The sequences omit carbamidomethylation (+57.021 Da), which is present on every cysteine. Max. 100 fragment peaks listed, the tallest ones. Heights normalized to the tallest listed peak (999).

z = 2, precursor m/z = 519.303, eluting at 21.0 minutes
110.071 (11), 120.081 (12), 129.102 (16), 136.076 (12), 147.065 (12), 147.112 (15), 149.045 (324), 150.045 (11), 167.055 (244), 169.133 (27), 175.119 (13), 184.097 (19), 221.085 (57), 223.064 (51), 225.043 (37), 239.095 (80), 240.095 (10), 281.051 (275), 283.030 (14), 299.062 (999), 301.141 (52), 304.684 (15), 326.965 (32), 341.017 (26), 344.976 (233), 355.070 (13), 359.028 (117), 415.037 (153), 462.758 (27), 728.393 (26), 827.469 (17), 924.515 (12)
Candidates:
- IPVDK(+100.02)LPR (confidence 90%)
Modified residues: succinylation on K5
Chemical formula: C47H80N12O14
Calculated monoisotopic mass: 1036.5917 Da
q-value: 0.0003
Protein: NAD-dependent protein deacylase sirtuin-5, mitochondrial (Sirt5, Q8K2C6)
Fragment annotation:
462.758: y7++
728.393: y5
827.469: y6
175.119: y1
924.515: y7

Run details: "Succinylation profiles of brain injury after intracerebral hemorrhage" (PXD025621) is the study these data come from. Sample organism: Mus musculus. Conditions of this sample: strain: C57BL/6; material: brain tissue; treatment: sham (saline injection); time: 3 days after surgery; extract: succinyllysine-enriched peptides. Proteins were cut into peptides with trypsin. Mass spectrometer: Q Exactive HF. Fragmentation method: HCD.